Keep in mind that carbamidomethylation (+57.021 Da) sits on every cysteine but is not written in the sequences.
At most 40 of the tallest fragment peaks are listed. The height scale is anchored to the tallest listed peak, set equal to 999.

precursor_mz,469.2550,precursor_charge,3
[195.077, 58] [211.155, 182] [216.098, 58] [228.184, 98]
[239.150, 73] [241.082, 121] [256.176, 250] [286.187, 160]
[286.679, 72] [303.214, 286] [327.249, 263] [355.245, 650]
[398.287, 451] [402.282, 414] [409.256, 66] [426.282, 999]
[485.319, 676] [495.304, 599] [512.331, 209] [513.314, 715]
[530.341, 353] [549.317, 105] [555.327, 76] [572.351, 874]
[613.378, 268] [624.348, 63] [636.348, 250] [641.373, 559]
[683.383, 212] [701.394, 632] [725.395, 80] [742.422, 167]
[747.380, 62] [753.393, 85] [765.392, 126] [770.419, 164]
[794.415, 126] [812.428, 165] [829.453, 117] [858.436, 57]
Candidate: RVVASQESM[Oxidation]VKR
Estimated confidence: 90%
Monoisotopic mass: 1404.7507 Da
Mass error: -5.4 ppm
Intensity explained: 84%
Bond coverage: 9 of 11
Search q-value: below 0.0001
Source protein: Uncharacterized protein (LMXM_32_2440, E9B483)
Residues: 212-223
Measured neutral mass: 1404.743 Da
Stretches of unproven order: R1-V2, K11-R12
Assigned peaks:
  216.098 int. SQ
  228.184 a2+
  239.150 b2-NH3+
  256.176 b2+
  286.187 y2-NH3+
  303.214 y2+
  327.249 a3+
  355.245 b3+
  398.287 a4+
  402.282 y3+
  409.256 b4-NH3+
  426.282 b4+
  485.319 a5+
  495.304 b5-H2O+
  513.314 b5+
  549.317 y4+
  572.351 y5-CH4SO+
  613.378 a6+
  624.348 b6-NH3+
  636.348 y5+
  641.373 b6+
  701.394 y6-CH4SO+
  742.422 a7+
  747.380 y6-H2O+
  753.393 b7-NH3+
  765.392 y6+
  770.419 b7+
  829.453 y7-CH4SO+

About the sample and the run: Source species: Leishmania mexicana MHOM/GT/2001/U1103. Sample details: strain: MHOM/GT/2001/U1103 Cas9 T7; material: flagellar skeletons (axonemes) of promastigotes; genotype: parental (Cas9 T7); extract: detergent- and salt-insoluble flagellar skeleton fraction. Digestion: trypsin. Instrument: Q Exactive; fragmentation: HCD.